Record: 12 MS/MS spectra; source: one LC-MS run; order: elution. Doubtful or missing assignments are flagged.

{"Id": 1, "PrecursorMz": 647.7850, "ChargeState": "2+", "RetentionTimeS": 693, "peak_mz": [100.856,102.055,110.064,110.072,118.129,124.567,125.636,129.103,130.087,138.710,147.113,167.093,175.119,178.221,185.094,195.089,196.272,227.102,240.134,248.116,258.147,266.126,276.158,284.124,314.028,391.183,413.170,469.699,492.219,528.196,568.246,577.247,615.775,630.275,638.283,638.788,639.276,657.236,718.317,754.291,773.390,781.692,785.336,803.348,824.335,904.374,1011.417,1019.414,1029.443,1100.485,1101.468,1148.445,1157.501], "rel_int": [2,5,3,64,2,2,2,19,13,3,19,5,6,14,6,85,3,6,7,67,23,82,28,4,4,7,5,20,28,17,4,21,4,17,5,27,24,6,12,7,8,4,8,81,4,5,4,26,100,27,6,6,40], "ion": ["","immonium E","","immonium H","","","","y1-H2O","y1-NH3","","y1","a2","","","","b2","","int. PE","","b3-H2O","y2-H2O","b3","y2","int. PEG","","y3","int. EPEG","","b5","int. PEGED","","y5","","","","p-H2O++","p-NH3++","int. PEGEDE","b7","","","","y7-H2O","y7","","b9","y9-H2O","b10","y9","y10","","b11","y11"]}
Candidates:
#1 HGAPEPEGEDEK, 0.99
PTMs: none
Elemental formula: C53H79N15O23
Bond coverage: 8 of 11
Cleavage: one end was not made by the enzyme
Order not shown by the fragments: P4-E5, P6-E7, G8-E9

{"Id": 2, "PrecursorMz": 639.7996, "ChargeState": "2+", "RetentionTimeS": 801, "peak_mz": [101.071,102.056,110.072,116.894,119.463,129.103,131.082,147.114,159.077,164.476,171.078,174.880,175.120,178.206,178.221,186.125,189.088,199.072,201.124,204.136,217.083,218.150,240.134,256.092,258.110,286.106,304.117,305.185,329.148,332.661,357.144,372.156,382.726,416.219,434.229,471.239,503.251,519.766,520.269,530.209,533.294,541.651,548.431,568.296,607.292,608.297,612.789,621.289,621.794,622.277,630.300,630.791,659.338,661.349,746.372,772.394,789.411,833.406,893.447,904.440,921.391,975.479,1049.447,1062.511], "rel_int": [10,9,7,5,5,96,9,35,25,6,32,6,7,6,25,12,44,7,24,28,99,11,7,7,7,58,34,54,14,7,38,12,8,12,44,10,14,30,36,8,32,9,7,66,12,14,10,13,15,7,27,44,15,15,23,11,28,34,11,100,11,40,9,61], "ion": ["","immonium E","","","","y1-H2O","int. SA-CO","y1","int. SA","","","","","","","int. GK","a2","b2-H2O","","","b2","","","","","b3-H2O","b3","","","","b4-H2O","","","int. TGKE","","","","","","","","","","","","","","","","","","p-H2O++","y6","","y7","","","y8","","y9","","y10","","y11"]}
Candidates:
#1 SESAASSTGKED(-h2o)K, 0.35
#2 SESAASST(-h2o)GKEDK, 0.20
#3 SESAASSTGKE(-h2o)DK, 0.15

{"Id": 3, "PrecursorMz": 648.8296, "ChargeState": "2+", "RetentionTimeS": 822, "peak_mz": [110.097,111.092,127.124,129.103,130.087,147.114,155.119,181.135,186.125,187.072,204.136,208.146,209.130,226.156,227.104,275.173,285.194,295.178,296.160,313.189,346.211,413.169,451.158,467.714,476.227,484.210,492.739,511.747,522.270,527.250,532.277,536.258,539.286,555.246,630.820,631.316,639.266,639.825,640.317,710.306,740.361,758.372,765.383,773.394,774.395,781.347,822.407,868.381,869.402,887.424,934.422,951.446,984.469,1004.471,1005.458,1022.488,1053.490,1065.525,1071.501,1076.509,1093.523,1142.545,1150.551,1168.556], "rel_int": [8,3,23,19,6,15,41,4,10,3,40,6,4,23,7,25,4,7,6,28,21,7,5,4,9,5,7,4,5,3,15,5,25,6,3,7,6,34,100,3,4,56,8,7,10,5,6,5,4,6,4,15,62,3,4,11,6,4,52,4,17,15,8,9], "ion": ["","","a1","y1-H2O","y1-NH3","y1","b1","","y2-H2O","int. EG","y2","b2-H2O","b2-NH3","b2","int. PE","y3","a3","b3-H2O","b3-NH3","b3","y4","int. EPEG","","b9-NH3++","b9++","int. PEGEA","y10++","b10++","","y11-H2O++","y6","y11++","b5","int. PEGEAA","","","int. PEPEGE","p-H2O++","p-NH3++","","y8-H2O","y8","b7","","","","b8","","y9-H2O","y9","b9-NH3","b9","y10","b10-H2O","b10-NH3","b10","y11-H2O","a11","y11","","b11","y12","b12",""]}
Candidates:
#1 (+26)-KASPEPEGEAAGK, 0.90
PTMs: an acetaldehyde adduct on the N-terminus
Bond coverage: 11 of 12
Order not shown by the fragments: P6-E7

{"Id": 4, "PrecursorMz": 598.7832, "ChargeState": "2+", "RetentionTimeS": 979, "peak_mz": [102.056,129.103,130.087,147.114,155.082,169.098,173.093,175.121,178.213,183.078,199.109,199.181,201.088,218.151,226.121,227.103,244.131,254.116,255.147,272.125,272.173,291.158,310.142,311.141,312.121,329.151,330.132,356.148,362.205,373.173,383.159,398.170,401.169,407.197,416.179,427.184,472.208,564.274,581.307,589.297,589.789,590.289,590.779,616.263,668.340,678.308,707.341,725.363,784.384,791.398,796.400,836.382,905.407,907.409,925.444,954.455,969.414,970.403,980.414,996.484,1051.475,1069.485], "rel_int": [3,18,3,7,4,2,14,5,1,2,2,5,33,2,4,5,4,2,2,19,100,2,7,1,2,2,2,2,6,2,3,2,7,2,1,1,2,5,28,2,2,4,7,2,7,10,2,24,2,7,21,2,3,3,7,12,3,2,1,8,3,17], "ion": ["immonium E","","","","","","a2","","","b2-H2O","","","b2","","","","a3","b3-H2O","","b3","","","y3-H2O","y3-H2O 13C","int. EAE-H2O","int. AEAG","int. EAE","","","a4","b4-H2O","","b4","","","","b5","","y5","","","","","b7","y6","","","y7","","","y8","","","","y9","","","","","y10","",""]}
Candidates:
#1 AEAEAGSPRPDP, 0.99
PTMs: none
Elemental formula: C49H77N15O20
Bond coverage: 6 of 11
Cleavage: one end was not made by the enzyme
Order not shown by the fragments: A1-E2, P8-P12

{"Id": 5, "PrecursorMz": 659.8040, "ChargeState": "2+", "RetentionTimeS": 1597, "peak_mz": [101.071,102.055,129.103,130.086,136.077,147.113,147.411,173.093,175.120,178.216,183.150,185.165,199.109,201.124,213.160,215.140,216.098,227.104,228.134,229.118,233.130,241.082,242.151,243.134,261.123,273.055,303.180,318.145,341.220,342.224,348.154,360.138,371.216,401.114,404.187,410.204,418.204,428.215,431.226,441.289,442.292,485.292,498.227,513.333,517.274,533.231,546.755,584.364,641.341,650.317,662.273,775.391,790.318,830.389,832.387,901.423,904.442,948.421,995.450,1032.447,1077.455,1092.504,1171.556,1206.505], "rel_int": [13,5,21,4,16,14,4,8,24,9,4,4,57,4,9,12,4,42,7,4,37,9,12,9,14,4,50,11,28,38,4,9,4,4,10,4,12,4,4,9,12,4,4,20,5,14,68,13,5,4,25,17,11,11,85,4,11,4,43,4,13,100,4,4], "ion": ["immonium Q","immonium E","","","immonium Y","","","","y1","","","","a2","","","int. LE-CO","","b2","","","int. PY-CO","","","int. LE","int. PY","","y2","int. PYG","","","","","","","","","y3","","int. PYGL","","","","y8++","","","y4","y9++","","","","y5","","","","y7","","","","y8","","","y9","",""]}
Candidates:
#1 PEPYGLEDDQR, 0.99
PTMs: none
Elemental formula: C56H83N15O22
Bond coverage: 8 of 10
Cleavage: one end was not made by the enzyme
Order not shown by the fragments: P1-E2, G5-L6

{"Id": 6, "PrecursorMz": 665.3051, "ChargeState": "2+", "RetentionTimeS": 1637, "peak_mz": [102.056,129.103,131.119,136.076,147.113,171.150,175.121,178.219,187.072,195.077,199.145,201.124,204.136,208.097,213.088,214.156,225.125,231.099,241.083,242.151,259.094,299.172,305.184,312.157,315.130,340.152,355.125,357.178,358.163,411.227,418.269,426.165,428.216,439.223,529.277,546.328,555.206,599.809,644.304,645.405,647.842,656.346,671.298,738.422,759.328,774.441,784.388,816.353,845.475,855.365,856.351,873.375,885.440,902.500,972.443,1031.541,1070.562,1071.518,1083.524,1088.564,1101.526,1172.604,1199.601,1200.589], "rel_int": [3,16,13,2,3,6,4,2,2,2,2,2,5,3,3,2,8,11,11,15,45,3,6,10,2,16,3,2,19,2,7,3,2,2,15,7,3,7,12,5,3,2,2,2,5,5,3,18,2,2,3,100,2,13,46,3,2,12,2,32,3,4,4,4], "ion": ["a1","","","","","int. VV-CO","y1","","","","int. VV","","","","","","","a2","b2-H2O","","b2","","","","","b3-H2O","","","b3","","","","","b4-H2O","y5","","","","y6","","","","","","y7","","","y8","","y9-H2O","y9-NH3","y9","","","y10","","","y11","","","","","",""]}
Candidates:
#1 EEVVGGDDSD(-h2o)GLR, 0.55
#2 EEVVGGDDS(-h2o)DGLR, 0.35

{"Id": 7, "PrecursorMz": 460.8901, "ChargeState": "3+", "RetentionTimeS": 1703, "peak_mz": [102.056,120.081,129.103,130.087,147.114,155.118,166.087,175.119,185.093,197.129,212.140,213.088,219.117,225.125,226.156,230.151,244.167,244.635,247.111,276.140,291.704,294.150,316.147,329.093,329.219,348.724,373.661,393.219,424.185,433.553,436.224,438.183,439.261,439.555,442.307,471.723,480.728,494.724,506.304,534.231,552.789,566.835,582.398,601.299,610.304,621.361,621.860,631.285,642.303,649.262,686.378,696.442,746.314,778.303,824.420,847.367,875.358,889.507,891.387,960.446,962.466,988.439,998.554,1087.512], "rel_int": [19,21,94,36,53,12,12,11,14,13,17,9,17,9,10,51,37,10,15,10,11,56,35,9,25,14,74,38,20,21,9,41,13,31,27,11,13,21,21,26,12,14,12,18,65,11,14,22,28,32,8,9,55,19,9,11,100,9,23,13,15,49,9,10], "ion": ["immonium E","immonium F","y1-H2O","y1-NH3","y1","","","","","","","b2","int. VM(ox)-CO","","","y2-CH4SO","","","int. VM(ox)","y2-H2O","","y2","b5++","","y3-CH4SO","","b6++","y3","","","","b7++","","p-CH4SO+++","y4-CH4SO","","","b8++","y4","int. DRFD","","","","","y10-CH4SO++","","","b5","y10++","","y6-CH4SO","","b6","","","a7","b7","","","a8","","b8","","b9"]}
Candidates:
#1 PDRFDDELVM(ox)K, 0.99
PTMs: oxidation on M10
Elemental formula: C59H93N15O21S
Bond coverage: 8 of 10
Cleavage: one end was not made by the enzyme
Order not shown by the fragments: R3-D5

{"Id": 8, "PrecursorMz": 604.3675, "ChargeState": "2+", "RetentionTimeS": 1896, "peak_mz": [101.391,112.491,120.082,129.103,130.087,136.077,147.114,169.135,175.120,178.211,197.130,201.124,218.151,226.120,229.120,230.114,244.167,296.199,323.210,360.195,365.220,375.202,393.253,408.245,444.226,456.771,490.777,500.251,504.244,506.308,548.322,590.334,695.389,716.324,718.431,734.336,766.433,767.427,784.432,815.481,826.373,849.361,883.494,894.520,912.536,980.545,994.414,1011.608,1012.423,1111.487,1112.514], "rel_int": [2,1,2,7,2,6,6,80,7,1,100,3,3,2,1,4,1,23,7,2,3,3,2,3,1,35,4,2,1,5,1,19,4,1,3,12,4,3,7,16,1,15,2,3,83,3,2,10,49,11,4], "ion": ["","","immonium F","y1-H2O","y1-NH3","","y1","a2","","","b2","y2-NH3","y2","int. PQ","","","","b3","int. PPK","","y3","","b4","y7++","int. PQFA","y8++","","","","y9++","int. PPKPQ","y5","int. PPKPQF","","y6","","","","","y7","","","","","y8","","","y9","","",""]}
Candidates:
#1 PVVPPKPQFAK, 0.99
PTMs: none
Elemental formula: C59H94N14O13
Bond coverage: 8 of 10
Cleavage: one end was not made by the enzyme
Order not shown by the fragments: P1-V2, P7-Q8

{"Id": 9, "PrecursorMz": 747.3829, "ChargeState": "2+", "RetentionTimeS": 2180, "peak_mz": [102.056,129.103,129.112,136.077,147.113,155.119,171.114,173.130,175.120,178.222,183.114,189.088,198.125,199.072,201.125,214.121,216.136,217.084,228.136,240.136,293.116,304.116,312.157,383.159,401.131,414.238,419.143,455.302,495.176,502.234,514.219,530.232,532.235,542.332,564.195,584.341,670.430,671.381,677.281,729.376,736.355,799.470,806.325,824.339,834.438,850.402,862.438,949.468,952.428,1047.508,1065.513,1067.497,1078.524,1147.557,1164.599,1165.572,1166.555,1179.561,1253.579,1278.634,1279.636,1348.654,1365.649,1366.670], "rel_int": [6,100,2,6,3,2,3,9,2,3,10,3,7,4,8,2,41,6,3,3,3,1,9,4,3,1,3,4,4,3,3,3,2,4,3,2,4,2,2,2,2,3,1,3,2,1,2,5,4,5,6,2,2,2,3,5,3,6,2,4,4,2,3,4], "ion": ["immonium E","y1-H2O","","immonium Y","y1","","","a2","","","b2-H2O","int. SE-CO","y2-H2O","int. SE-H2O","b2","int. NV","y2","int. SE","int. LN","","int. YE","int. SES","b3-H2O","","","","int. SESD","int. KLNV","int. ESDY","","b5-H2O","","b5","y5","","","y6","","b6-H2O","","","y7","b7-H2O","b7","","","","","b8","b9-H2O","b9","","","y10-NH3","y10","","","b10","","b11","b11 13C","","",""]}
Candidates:
#1 LSESDYEKLNVS(-h2o)K, 0.90
PTMs: dehydration on S12
Elemental formula: C65H104N16O24
Bond coverage: 10 of 12
Order not shown by the fragments: L1-S2, S4-D5

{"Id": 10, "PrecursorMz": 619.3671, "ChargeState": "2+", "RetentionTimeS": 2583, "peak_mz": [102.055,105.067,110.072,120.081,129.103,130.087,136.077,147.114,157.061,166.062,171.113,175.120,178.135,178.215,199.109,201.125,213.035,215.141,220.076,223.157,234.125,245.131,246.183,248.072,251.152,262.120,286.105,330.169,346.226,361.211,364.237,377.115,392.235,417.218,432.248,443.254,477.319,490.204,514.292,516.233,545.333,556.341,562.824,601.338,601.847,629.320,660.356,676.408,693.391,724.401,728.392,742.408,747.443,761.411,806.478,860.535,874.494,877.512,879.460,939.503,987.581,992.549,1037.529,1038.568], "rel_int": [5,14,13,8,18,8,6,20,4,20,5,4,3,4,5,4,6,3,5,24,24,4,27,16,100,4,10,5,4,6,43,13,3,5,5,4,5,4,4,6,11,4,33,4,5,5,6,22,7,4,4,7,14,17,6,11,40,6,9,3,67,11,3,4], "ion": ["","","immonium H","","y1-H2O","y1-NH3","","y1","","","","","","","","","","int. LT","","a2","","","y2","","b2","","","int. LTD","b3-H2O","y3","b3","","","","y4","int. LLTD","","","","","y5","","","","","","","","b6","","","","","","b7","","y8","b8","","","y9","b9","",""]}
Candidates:
#1 HLLTDILADVK, 0.95
PTMs: none
Elemental formula: C56H96N14O17
Bond coverage: 7 of 10
Cleavage: one end was not made by the enzyme
Order not shown by the fragments: H1-L2, T4-I6

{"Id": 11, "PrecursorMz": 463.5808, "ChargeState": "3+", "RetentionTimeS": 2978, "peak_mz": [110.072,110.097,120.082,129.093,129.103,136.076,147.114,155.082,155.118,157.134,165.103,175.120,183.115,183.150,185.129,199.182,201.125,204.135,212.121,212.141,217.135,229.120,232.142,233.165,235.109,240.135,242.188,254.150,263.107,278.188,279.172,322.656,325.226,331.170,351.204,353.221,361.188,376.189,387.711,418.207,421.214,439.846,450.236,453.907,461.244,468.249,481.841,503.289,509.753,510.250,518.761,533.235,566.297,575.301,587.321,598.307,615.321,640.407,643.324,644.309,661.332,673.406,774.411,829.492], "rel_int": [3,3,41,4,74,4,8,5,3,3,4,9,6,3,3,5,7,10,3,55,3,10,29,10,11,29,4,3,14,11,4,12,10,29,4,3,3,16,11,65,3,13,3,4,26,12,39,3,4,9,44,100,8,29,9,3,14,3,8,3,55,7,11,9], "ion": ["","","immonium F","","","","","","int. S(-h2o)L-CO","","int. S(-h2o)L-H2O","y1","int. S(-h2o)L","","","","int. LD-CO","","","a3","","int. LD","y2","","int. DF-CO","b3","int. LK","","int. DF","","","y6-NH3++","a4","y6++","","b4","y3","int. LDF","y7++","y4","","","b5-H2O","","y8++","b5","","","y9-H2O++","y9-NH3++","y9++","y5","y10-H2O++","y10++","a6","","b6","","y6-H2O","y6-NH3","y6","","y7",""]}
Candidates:
#1 GS(-h2o)LLDFLKDGEGR, 0.65
#2 GSLLD(-h2o)FLKDGEGR, 0.20

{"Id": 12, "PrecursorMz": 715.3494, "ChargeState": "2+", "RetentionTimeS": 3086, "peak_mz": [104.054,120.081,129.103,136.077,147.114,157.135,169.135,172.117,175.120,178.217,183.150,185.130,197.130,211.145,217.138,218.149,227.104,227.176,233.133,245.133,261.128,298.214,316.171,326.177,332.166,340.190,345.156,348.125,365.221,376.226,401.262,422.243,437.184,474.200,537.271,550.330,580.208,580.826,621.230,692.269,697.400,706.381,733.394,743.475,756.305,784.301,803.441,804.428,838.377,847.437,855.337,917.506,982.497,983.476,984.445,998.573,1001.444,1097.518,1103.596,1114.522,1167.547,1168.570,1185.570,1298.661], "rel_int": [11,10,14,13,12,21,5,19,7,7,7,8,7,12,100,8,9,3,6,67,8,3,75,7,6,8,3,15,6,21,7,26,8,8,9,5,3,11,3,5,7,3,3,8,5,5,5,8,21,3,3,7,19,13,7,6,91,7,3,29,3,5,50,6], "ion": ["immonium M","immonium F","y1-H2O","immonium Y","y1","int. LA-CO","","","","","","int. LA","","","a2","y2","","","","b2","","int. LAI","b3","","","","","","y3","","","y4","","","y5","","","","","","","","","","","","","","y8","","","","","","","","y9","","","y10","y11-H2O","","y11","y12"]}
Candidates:
#1 MLAIYD(-h2o)GFDGFAK, 0.85
PTMs: dehydration on D6
Elemental formula: C68H96N14O18S
Bond coverage: 10 of 12
Order not shown by the fragments: D6-F8

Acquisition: Experimental condition: run type: standard; material: synthetic tryptic peptide pool. Spectra from Orbitrap Fusion ETD, fragmentation method HCD. Origin: chemical peptide synthesis.